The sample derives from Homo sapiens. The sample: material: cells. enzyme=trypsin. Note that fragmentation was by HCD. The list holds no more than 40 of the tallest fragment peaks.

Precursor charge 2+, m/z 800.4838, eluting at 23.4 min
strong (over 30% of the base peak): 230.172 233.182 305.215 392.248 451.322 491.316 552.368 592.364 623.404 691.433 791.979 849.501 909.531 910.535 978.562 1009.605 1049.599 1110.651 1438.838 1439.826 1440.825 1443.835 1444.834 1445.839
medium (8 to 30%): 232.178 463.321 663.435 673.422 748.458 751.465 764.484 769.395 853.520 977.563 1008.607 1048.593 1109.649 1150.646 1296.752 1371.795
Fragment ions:
y1: 451.322
y2: 552.368
y3: 623.404
y4: 751.465
y6: 909.531
y7: 1008.607
y8: 1109.649
b1: 392.248
b2: 491.316
b3: 592.364
b4: 691.433
b5: 748.458
b6: 849.501
b7: 977.563
b8: 1048.593
b4-18: 673.422
a2: 463.321
a4: 663.435
p-17^2: 791.979
whole tag: 305.215
Likeliest peptide: (tmtpro)-SVTVGTQATK(tmtpro), 99%
Theoretical neutral mass: 1598.9489 Da | Matched intensity: 48% | Cleavages seen: 9 of 9 | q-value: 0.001 | Species: Homo sapiens | Residues whose order the peaks leave open: none